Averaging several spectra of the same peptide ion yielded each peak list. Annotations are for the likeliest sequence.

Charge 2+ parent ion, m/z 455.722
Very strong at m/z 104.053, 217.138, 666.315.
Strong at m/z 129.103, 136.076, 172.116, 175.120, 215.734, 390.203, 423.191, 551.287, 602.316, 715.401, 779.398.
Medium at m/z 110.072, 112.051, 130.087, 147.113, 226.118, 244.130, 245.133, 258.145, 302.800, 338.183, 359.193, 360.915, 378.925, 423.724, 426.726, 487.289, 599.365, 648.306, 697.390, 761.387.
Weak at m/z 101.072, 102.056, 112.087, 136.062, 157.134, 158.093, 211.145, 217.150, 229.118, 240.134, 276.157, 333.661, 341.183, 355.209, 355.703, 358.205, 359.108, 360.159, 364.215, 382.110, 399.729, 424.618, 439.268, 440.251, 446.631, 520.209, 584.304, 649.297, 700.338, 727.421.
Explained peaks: 147.113 (y1 +K), 276.157 (y2 +E), 423.191 (y3 +M(ox)), 551.287 (y4 +K), 666.315 (y5 +D), 333.661 (y5++), 779.398 (y6 +L), 390.203 (y6++), 245.133 (b2 +ML), 360.159 (b3 +D), 129.103 (y1-H2O), 130.087 (y1-NH3), 258.145 (y2-H2O), 359.193 (y3-CH4SO), 487.289 (y4-CH4SO), 602.316 (y5-CH4SO), 648.306 (y5-H2O), 715.401 (y6-CH4SO), 761.387 (y6-H2O), 358.205 (y6-CH4SO++), 700.338 (b6-CH4SO), 217.138 (a2), 423.724 (precursor-CH4SO++), 229.118 (int. LD), 244.130 (int. DK), 520.209 (int. DKM(ox)E), 102.056 (immonium E), 104.053 (immonium M)
First choice: MLDKM(ox)EK (high)
Modifications: oxidation on M5 | Molecular formula: C37H67N9O13S2 | Calculated monoisotopic mass: 909.4300 Da | Bonds covered: 6 of 6 | Protein: Aerobic C4-dicarboxylate transport protein (dctA, P0A830) | Residues: 276-282

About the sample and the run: Material from Escherichia coli was analysed. Fragmentation: HCD.